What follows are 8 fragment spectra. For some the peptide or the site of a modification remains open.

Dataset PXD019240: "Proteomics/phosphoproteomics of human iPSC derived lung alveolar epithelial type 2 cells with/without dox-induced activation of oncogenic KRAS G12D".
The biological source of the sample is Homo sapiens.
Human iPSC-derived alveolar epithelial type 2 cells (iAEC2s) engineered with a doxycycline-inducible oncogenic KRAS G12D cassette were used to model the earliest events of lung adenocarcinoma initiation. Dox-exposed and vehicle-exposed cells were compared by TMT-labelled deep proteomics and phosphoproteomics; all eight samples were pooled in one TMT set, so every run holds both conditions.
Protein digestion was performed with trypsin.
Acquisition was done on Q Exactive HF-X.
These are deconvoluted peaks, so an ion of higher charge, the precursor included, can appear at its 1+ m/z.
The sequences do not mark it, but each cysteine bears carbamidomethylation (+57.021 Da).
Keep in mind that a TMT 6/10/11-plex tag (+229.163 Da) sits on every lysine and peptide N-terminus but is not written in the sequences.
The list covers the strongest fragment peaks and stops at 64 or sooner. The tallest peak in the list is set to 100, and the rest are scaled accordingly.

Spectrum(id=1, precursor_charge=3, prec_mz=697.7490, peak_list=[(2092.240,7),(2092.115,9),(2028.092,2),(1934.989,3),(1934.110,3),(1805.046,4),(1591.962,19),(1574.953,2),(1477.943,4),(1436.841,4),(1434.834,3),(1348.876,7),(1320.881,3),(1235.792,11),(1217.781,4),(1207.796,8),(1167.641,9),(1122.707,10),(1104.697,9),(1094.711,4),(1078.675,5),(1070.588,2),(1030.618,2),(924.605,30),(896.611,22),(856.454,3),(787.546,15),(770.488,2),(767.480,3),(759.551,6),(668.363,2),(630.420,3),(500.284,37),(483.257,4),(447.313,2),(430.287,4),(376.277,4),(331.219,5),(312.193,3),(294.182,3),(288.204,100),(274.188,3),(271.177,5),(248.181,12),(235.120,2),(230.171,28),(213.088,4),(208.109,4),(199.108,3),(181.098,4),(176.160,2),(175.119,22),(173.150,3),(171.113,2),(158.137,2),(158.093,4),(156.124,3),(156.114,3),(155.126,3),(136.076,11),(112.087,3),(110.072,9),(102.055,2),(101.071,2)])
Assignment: TVKHPTLLQDPDLR
Estimated probability: 99%
Modified residues: only the fixed ones
Molecular formula: C88[13C]8H161N23[15N]2O26
Precursor error: -0.1 ppm
Cleavages seen: 11 of 13
Source protein: Sorting nexin-2 (SNX2, O60749)
Location: 246-259
Measured neutral mass: 2090.225 Da
Residues whose order the peaks leave open: Q9-D10, P11-D12
Fragment matches:
288.204 y2
500.284 y4
924.605 b4
230.171 whole tag
896.611 a4
175.119 y1
1591.962 b10
787.546 b3
1235.792 b7
1122.707 b6
110.072 immonium H
1104.697 b6-H2O
1167.641 y10
1207.796 a7
1348.876 b8
759.551 a3
331.219 b1
271.177 y2-NH3
430.287 b2
213.088 internal DP
1094.711 a6
483.257 y4-NH3
158.093 y1-NH3
1217.781 b7-H2O
181.098 internal PT-H2O
312.193 internal PTL
1320.881 a8
294.182 internal PTL-H2O
199.108 internal PT
856.454 y7
112.087 immonium R-NH3
668.363 internal PTLLQD
171.113 internal PT-CO
235.120 internal HP
101.071 immonium Q
1070.588 y9

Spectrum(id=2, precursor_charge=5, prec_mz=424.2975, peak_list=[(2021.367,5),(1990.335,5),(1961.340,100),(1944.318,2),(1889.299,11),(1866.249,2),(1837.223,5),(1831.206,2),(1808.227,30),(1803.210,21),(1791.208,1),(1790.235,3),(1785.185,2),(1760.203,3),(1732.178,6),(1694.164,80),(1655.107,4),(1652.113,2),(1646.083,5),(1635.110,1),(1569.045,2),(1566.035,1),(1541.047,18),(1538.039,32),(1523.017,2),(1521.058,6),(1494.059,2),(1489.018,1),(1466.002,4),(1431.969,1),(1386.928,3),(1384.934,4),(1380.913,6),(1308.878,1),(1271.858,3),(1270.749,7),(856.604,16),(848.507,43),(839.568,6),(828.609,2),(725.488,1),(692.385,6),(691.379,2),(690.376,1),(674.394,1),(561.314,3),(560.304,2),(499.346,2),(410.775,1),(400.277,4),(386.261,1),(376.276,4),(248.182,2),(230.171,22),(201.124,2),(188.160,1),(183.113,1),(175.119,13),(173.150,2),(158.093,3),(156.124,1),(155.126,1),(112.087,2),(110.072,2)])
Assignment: VKMLKKPK
Estimated probability: 90%
Modified residues: only the fixed ones
Molecular formula: C85[13C]20H186N17[15N]5O19S
Precursor error: +0.1 ppm
Cleavages seen: 2 of 7
Source protein: Small ribosomal subunit protein eS1 (RPS3A, P61247)
Location: 215-222
Measured neutral mass: 2116.451 Da
Residues whose order the peaks leave open: V1-K2, M3-P7
Fragment matches:
230.171 whole tag
376.276 y1
1431.969 y6

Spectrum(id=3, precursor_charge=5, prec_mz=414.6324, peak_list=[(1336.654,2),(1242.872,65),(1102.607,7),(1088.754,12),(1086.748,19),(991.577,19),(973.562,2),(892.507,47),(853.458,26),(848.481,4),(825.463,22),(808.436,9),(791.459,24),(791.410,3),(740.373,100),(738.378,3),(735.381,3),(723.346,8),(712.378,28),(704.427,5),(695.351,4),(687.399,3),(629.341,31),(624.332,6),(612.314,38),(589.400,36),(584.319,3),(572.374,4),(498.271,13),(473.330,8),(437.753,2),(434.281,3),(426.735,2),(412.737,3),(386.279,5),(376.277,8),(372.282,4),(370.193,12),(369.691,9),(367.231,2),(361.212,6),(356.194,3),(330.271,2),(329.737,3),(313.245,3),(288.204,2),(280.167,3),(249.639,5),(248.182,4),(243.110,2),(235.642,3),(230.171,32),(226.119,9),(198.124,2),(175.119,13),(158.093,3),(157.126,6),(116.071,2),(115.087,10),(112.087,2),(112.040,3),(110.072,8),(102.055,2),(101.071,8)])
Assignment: MHNQIPQVTSDGKR
Estimated probability: 99%
Modified residues: only the fixed ones
Molecular formula: C82[13C]8H151N25[15N]2O26S
Precursor error: +0.1 ppm
Cleavages seen: 11 of 13
Source protein: ATP-dependent RNA helicase DDX1 (DDX1, Q92499)
Location: 387-400
Measured neutral mass: 2068.126 Da
Residues whose order the peaks leave open: P6-Q7, G12-K13
Fragment matches:
740.373 b4
892.507 y6
612.314 b3
589.400 y3
230.171 whole tag
712.378 a4
853.458 b5
791.459 y5
825.463 a5
991.577 y7
498.271 b2
175.119 y1
226.119 internal PQ
101.071 immonium Q
110.072 immonium H
723.346 b4-NH3
1102.607 y8-NH3
361.212 b1
704.427 y4
249.639 b2 2+
572.374 y3-NH3
687.399 y4-NH3
584.319 a3
158.093 y1-NH3
356.194 internal NQI
112.087 immonium R-NH3
437.753 y6-H2O 2+
243.110 internal NQ
198.124 internal PQ-CO
973.562 y7-H2O

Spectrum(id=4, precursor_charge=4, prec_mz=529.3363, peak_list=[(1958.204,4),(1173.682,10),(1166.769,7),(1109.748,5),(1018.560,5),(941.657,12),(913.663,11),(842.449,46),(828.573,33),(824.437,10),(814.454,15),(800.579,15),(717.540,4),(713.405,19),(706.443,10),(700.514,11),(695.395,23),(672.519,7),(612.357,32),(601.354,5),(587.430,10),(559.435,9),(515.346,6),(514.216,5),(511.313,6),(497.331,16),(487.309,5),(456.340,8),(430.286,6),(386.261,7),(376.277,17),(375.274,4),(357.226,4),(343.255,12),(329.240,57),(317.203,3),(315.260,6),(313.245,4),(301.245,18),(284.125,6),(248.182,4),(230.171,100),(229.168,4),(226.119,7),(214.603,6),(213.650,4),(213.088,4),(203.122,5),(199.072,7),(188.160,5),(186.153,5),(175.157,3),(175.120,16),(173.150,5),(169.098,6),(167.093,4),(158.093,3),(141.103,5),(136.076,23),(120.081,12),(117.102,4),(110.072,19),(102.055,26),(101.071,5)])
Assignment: KLQLPAGLESSKR
Estimated probability: 99%
Modified residues: only the fixed ones
Molecular formula: C86[13C]12H171N22[15N]3O25
Precursor error: -1.4 ppm
Cleavages seen: 8 of 12
Source protein: Protein FAM171A1 (FAM171A1, Q5VUB5)
Location: 341-353
Measured neutral mass: 2113.316 Da
Residues whose order the peaks leave open: P5-A6, L8-E9, S10-K12
Fragment matches:
230.171 whole tag
828.573 b3
102.055 immonium E
175.120 y1
800.579 a3
941.657 b4
913.663 a4
700.514 b2
587.430 b1
706.443 y4
1173.682 y9
559.435 a1
672.519 a2
1166.769 b7
101.071 immonium Q
1109.748 b6
158.093 y1-NH3

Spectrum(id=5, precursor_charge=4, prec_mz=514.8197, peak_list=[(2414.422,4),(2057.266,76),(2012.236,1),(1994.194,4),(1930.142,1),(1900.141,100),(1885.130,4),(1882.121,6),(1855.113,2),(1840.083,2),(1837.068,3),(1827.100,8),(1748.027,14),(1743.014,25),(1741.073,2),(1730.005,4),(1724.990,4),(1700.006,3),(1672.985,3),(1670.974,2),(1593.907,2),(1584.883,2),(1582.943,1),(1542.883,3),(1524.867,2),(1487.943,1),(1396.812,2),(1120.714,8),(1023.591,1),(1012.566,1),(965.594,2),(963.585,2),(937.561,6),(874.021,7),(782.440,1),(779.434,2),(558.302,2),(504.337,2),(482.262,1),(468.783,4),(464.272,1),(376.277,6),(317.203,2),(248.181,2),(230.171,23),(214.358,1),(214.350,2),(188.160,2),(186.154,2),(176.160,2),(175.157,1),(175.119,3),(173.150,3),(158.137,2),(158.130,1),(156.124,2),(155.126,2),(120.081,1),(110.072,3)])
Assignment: SFKDSATKQK
Estimated probability: 90%
Modified residues: only the fixed ones
Molecular formula: C81[13C]16H162N18[15N]4O25
Precursor error: -0.1 ppm
Cleavages seen: 6 of 9
Source protein: Nucleolar protein 10 (NOL10, Q9BSC4)
Location: 603-612
Measured neutral mass: 2055.250 Da
Residues whose order the peaks leave open: K3-D4, A6-K8
Fragment matches:
230.171 whole tag
1120.714 y6
376.277 y1
468.783 b4 2+
317.203 b1
504.337 y2
1023.591 b5
464.272 b2
120.081 immonium F

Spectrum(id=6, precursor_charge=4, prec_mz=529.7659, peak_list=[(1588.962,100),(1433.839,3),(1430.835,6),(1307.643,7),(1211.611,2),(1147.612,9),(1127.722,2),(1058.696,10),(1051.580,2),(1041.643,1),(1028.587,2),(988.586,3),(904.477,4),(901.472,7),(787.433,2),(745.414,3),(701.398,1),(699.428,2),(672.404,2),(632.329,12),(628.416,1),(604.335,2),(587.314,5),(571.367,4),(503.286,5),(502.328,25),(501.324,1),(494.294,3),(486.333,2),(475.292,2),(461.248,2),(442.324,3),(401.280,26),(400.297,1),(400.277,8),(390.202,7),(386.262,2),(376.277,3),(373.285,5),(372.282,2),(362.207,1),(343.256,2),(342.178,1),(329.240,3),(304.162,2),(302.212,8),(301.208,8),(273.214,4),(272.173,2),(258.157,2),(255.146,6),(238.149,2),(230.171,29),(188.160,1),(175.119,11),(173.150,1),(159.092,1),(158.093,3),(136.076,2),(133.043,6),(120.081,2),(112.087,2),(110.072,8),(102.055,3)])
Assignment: CIELCCGSVKEM(+15.99)R
Estimated probability: 90%
Modified residues: oxidation on M12
Molecular formula: C80[13C]8H152N22[15N]2O27S4
Precursor error: -0.3 ppm
Cleavages seen: 7 of 12
Source protein: Sodium/potassium-transporting ATPase subunit alpha-1 (ATP1A1, P05023)
Location: 459-471
Measured neutral mass: 2115.034 Da
Residues whose order the peaks leave open: G7-M12
Fragment matches:
230.171 whole tag
632.329 b3
175.119 y1
1147.612 y8-CH4SO
390.202 b1
1307.643 y9-CH4SO
133.043 immonium C(cam)
503.286 b2
102.055 immonium E
158.093 y1-NH3
745.414 b4
112.087 immonium R-NH3
258.157 y2-CH4SO
604.335 a3
475.292 a2
1211.611 y8
1051.580 y7
362.207 a1

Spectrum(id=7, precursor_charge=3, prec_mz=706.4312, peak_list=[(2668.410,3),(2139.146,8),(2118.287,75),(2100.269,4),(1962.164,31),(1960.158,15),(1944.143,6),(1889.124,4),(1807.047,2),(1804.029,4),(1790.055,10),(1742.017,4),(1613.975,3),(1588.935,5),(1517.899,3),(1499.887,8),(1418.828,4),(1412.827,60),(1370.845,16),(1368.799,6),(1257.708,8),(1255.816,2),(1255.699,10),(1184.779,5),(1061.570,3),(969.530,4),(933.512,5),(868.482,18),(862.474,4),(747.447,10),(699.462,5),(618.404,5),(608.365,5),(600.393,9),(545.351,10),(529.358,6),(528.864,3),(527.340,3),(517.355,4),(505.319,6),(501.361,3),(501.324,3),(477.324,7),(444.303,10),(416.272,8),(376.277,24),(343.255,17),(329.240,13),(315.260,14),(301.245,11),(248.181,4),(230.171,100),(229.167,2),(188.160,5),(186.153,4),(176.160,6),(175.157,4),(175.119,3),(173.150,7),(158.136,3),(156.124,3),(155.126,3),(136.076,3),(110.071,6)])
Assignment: VSIAVKQADEIEK
Estimated probability: 99%
Modified residues: only the fixed ones
Molecular formula: C86[13C]12H168N19[15N]3O28
Precursor error: +0.3 ppm
Cleavages seen: 12 of 12
Source protein: Actin-related protein 2/3 complex subunit 4 (ARPC4, P59998)
Location: 72-84
Measured neutral mass: 2116.272 Da
Residues whose order the peaks leave open: none
Fragment matches:
230.171 whole tag
376.277 y1
1370.845 b9
329.240 b1
301.245 a1
747.447 y4
600.393 b4
416.272 b2
1499.887 b10
529.358 b3
505.319 y2
699.462 b5
1184.779 b7
1588.935 y10
618.404 y3
933.512 y6
1418.828 y8
862.474 y5
1742.017 b12
501.361 a3
1061.570 y7
1517.899 y9
528.864 b6 2+
1255.816 b8

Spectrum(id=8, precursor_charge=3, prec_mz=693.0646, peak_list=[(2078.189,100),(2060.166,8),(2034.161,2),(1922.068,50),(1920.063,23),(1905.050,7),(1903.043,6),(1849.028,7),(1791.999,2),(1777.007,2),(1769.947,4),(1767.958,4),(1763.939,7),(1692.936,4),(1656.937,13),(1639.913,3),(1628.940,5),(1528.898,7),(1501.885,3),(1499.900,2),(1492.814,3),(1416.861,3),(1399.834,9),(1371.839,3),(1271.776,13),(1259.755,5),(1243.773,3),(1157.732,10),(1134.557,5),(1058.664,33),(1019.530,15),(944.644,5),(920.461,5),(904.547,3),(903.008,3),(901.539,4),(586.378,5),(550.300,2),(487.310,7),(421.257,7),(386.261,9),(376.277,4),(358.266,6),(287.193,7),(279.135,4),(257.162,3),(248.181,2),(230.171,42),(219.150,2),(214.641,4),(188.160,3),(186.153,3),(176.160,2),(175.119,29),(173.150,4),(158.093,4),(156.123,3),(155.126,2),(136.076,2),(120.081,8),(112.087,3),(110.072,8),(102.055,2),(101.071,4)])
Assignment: IAVYDDNNKLIGQR
Estimated probability: 60%
Measured neutral mass: 2076.172 Da
Fragment matches:
230.171 whole tag
175.119 y1
1903.043 b13
586.378 y5
1134.557 b8
158.093 y1-NH3
101.071 immonium Q
112.087 immonium R-NH3
136.076 immonium Y